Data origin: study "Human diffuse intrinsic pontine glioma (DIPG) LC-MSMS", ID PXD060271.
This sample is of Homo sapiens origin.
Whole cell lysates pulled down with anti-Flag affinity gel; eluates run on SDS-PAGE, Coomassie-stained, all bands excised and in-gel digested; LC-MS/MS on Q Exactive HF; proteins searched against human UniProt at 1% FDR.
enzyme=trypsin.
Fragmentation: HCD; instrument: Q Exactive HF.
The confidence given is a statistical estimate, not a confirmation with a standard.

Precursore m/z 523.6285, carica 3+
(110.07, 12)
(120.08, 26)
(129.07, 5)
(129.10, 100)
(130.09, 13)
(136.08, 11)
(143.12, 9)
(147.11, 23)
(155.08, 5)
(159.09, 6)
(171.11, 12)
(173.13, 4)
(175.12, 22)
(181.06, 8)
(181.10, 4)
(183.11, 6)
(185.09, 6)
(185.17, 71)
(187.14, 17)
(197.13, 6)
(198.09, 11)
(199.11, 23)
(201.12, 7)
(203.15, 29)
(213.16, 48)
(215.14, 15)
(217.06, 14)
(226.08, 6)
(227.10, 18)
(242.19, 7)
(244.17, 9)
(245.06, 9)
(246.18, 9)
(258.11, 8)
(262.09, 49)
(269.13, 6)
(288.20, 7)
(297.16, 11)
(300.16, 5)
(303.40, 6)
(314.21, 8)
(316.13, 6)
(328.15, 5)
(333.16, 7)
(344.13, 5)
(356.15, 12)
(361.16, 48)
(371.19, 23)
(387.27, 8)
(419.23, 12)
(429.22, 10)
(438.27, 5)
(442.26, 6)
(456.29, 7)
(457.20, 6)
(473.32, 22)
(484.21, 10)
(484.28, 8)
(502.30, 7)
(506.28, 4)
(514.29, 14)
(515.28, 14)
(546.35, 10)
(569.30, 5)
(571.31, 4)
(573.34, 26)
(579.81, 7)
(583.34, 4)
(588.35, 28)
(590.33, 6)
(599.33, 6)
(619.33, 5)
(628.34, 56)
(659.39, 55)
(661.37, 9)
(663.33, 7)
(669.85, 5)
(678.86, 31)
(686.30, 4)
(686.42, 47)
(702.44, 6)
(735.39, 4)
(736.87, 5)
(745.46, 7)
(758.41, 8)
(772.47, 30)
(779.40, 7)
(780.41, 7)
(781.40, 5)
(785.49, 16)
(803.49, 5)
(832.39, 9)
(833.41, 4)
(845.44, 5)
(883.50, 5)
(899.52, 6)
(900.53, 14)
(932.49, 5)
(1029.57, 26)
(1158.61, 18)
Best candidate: VLTPEEQLADK[+57.0215]LR - 90%
Matched intensity: 37%; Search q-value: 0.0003; Protein match: Eukaryotic translation initiation factor 3 subunit J (EIF3J, O75822); Protein positions: 107-119; Protein's organism: Homo sapiens; Neutral mass: 1567.864 Da
Fragment assignments: 175.12 (y1); 185.17 (a2); 213.16 (b2); 288.20 (y2); 314.21 (b3); 328.15 (int(TPE)); 356.15 (int(PEE)); 371.19 (int(EQL)); 419.23 (y10+++); 473.32 (y3); 484.21 (int(PEEQ)); 579.81 (y9++); 588.35 (y4); 619.33 (y10-H2O++); 628.34 (y10++); 659.39 (y5); 678.86 (y11++); 772.47 (y6); 779.40 (b7-H2O); 883.50 (y7-NH3); 900.53 (y7); 1029.57 (y8); 1158.61 (y9)